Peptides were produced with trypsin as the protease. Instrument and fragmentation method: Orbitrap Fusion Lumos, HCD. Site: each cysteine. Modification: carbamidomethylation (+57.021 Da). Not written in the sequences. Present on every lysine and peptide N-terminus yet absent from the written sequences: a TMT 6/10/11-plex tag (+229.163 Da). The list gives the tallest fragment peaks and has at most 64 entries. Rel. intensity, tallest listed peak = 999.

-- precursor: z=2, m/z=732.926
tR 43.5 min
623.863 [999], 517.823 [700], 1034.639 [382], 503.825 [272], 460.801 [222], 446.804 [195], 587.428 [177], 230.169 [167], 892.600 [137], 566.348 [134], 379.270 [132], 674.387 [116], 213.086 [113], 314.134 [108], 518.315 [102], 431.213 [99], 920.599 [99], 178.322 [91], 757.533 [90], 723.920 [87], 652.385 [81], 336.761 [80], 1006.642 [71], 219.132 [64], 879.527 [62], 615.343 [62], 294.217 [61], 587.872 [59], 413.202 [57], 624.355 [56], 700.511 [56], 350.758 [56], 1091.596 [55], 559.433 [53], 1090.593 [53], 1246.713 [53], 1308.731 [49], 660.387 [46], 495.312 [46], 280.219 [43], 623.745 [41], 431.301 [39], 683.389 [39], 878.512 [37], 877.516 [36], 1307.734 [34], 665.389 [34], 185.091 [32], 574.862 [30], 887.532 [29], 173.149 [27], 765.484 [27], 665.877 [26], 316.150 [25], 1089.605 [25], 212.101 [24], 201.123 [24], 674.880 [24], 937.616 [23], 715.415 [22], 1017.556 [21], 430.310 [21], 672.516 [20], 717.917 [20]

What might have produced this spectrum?
KIGYNPDTV, 0.99

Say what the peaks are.
| m/z | ion |
|---|---|
| 623.863 | b7 2+ |
| 517.823 | b5 2+ |
| 1034.639 | b5 |
| 460.801 | b4 2+ |
| 587.428 | b1 |
| 230.169 | whole tag |
| 892.600 | a4 |
| 566.348 | b6 2+ |
| 674.387 | b8 2+ |
| 213.086 | int PD |
| 314.134 | int PDT |
| 431.213 | y4 |
| 920.599 | b4 |
| 757.533 | b3 |
| 723.920 | precursor-H2O 2+ |
| 1006.642 | a5 |
| 219.132 | y2 |
| 615.343 | b7-NH3 2+ |
| 413.202 | y4-H2O |
| 700.511 | b2 |
| 559.433 | a1 |
| 1246.713 | b7 |
| 185.091 | int PD-CO |
| 665.877 | b8-NH3 2+ |
| 316.150 | y3-H2O |
| 212.101 | int NP |
| 201.123 | y2-H2O |
| 672.516 | a2 |

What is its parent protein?
Elongation factor 1-alpha 1 (EEF1A1, P68104), residues 180 to 188 (shared; other genes: 1).